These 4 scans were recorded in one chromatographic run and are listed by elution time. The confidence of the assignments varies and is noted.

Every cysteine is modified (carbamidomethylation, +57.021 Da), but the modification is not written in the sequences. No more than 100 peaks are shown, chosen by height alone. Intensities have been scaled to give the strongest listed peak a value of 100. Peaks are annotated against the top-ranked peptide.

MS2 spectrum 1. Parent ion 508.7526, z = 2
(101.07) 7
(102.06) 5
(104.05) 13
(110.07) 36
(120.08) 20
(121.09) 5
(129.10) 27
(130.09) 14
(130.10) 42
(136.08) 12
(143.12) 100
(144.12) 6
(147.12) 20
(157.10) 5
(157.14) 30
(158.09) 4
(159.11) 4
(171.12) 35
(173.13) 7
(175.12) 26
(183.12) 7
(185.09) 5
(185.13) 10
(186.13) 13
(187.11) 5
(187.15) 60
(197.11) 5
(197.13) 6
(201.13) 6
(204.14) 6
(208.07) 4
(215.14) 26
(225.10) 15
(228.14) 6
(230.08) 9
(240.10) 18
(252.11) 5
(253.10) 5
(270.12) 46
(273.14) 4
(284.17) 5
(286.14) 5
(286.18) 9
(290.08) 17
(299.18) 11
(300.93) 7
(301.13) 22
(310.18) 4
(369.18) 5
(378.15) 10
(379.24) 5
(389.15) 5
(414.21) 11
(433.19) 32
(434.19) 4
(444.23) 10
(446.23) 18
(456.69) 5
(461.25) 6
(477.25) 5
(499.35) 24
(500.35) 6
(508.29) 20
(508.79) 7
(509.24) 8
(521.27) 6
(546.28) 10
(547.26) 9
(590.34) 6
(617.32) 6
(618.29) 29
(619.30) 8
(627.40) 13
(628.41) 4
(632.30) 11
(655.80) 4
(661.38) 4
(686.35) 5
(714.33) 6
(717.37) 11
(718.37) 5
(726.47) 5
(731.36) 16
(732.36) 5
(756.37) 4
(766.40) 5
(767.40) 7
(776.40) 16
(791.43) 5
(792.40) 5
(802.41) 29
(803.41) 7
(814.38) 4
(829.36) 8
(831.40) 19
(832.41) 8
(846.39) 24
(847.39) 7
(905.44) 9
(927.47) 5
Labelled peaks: 270.12 y2 +HN, 433.19 y3 +Y, 546.28 y4 +I, 617.32 y5 +A, 731.36 y6 +N, 846.39 y7 +D, 171.12 b2 +AV, 286.14 b3 +D, 252.11 y2-H2O, 253.10 y2-NH3, 714.33 y6-NH3, 829.36 y7-NH3, 143.12 a2, 299.18 int. NAI, 110.07 imm H, 136.08 imm Y, 144.12 a2 isotope, 434.19 y3 isotope, 732.36 y6 isotope, 847.39 y7 isotope
ID: AVDNAIYHN, almost certain, 99%
Molecular formula: C44H65N13O15; Theoretical neutral mass: 1015.4723 Da; Backbone bonds with an ion: 6 of 8; Observed mass: 1015.491 Da; Stretches of unproven order: A1-V2, H8-N9

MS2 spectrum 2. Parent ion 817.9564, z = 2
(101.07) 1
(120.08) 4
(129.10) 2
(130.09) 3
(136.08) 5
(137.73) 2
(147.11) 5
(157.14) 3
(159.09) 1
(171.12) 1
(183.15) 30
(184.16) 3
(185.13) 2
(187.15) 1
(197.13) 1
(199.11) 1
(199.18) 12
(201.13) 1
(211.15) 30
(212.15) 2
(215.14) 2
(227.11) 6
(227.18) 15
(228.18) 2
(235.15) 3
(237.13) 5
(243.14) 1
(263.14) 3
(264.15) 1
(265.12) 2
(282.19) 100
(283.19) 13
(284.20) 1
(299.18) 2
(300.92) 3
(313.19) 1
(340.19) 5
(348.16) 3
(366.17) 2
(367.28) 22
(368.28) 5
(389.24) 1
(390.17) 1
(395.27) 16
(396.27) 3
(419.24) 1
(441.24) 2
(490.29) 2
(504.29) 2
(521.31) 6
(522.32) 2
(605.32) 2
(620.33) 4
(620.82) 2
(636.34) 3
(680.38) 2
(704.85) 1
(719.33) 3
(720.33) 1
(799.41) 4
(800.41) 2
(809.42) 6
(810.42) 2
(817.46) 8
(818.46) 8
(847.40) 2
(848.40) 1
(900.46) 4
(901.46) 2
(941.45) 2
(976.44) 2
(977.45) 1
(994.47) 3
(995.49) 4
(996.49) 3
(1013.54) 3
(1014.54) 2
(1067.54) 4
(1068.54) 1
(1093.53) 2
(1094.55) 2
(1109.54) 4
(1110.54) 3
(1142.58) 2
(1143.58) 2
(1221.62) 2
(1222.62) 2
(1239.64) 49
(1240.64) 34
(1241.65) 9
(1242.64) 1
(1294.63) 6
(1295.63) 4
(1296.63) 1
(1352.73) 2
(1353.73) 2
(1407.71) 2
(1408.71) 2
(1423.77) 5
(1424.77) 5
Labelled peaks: 147.11 y1 +K, 389.24 y3 +LE, 490.29 y4 +T, 605.32 y5 +D, 809.42 y7 +GF, 995.49 y8 +W, 1109.54 y9 +N, 1294.63 y11 +GQ, 1407.71 y12 +I, 227.18 b2 +LL, 129.10 y1-H2O, 130.09 y1-NH3, 199.18 a2, 101.07 imm Q, 120.08 imm F, 159.09 imm W, 228.18 b2 isotope, 810.42 y7 isotope, 996.49 y8 isotope, 1110.54 y9 isotope, 1295.63 y11 isotope, 1296.63 y11 2nd isotope, 1408.71 y12 isotope
ID: LLIGQNWGFDTLEK at M+1, highly likely, 90%
Molecular formula: C76H116N18O22; Theoretical neutral mass: 1632.8512 Da; Backbone bonds with an ion: 9 of 13; Observed mass: 1633.898 Da (M+1 peak); Stretches of unproven order: G4-Q5, G8-F9, L12-E13

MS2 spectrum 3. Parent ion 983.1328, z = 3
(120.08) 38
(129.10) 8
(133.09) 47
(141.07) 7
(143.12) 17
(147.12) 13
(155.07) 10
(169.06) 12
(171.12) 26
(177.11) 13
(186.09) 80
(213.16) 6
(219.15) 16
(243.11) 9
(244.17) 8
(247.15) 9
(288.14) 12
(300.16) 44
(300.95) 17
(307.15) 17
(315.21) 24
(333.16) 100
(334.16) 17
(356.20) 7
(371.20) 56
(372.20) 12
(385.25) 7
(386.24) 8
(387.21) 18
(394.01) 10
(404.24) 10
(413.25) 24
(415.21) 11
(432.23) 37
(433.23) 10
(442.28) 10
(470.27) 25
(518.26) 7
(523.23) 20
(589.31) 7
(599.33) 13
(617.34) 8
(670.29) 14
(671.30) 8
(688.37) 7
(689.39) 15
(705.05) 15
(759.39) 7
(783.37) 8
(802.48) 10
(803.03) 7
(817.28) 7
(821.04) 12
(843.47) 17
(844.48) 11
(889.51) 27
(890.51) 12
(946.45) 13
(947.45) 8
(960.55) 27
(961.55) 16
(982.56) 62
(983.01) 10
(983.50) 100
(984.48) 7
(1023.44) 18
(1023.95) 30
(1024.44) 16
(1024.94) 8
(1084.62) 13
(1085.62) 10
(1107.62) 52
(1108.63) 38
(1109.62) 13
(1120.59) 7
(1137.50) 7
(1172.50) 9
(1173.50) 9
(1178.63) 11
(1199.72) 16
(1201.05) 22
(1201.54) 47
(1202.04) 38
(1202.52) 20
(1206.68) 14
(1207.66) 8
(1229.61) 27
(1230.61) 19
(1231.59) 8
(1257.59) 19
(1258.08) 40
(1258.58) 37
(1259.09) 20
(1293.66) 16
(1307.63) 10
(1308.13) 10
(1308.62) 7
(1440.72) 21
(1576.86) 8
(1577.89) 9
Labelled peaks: 147.12 y1 +K, 307.15 y2 +C, 523.23 y4 +SE, 670.29 y5 +F, 946.45 y7 +YL, 1229.61 y10 +PSV, 1023.44 y16(2+), 1137.50 y18(2+) +N[Deamidated]L, 1201.54 y20(2+) +GA, 1258.08 y21(2+) +I, 186.09 b2 +AN, 333.16 b3 +F, 432.23 b4 +V, 129.10 y1-H2O, 169.06 b2-NH3, 415.21 b4-NH3, 404.24 a4, 300.16 int. AN[Deamidated]L, 120.08 imm F, 334.16 b3 isotope, 433.23 b4 isotope, 947.45 y7 isotope, 1023.95 y16(2+) isotope, 1024.44 y16(2+) 2nd isotope, 1024.94 y16(2+) 3rd isotope, 1202.04 y20(2+) isotope, 1230.61 y10 isotope, 1258.58 y21(2+) isotope, 1259.09 y21(2+) 2nd isotope
ID: ANFVIGAN[Deamidated]LPHFCCDPSVYLFSECK at M+1, highly likely, 90%
Molecular formula: C132H192N32O39S3; Theoretical neutral mass: 2945.3187 Da; Backbone bonds with an ion: 12 of 24; Observed mass: 2946.377 Da (M+1 peak); Stretches of unproven order: A1-N2, G6-A7, N8-L9, P10-D15, P16-V18, Y19-L20, S22-E23

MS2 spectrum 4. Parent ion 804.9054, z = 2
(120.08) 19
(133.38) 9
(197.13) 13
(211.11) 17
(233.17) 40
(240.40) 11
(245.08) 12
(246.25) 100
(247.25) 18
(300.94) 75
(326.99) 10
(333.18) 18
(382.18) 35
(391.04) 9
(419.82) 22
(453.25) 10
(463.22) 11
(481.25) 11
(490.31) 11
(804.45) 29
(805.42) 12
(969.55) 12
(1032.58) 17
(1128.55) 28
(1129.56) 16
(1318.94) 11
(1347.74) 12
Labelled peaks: 333.18 y3 +ADK, 1128.55 y10, 211.11 b2 +LN[Ammonia-loss], 382.18 b4 +GN, 481.25 b5 +V, 453.25 a5, 120.08 imm F, 1129.56 y10 isotope
ID: LN[Ammonia-loss]GNVGDMFVFVADK, less likely, 35%; LNGN[Ammonia-loss]VGDMFVFVADK, less likely, 5%
Observed mass: 1607.796 Da

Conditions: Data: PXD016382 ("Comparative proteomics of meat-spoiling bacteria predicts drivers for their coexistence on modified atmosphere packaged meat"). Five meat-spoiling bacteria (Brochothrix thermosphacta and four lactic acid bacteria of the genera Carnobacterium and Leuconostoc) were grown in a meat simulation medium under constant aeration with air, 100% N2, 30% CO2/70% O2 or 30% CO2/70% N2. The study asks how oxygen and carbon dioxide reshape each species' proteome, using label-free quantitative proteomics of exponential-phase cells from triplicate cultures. Conditions of this sample: material: bacterial cells; medium: meat simulation medium; time: exponential growth phase. The proteins had been digested by trypsin. MS/MS on Q Exactive HF-X, fragmentation by HCD.